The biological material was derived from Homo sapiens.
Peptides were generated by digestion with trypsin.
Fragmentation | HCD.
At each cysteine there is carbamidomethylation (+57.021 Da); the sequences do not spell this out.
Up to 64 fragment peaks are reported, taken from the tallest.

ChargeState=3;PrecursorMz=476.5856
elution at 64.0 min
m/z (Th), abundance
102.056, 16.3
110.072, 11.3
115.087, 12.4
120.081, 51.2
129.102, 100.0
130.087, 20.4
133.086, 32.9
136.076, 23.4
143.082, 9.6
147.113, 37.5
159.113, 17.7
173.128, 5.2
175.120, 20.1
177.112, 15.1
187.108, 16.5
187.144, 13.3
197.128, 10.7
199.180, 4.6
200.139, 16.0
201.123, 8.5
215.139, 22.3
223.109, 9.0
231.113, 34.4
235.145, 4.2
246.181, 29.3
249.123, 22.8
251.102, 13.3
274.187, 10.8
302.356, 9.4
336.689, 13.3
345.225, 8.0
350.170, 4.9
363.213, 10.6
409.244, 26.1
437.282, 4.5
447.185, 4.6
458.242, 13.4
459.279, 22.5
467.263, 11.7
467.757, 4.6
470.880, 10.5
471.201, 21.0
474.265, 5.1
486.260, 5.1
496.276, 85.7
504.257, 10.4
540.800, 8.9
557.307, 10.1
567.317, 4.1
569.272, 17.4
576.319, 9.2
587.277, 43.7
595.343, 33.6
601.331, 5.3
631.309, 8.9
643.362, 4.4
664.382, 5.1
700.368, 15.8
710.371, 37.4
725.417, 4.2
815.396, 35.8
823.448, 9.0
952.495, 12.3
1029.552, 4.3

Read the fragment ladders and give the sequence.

The precursor appears at m/z 476.5856 with charge 3+; its neutral mass is 1426.735 Da.

y series | from C-terminus | start H2O + H+ (19.018):
y1 147.113: +128.095 = K
y2 246.181: +99.068 = V
y3 409.244: +163.063 = Y
y4 496.276: +87.032 = S
y5 595.343: +99.067 = V
y6 710.371: +115.028 = D
y7 823.448: +113.077 = L/I
y8 952.495: +129.047 = E
Interval from the last y ion to the full peptide (MH+): 475.25 = a gap, left open

Sequence with mass gaps: <gap 475.25>ELDVSYVK. I and L are not distinguished.

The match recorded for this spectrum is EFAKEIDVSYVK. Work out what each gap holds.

475.25 Da is EFAK, whose residues add up to 475.243.
Peptide mass: 1426.734 Da (calculated).

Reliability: almost certain, 99%
Matched peaks: a1+ at 102.056; Imm-F at 120.081; y1-H2O+ at 129.102; y1-NH3+ at 130.087; Imm-Y at 136.076; y1+ at 147.113; int VS-CO at 159.113; int VS at 187.108; int AK at 200.139; int SY-CO at 223.109; y2+ at 246.181; a2+ at 249.123; int SY at 251.102; int VSY at 350.170; y3+ at 409.244; b4-H2O+ at 458.242; y4+ at 496.276; y9++ at 540.800; y10-H2O++ at 567.317; y10++ at 576.319; b5-H2O+ at 587.277; y5+ at 595.343; b6-H2O+ at 700.368; y6+ at 710.371; b7-H2O+ at 815.396; y7+ at 823.448; y8+ at 952.495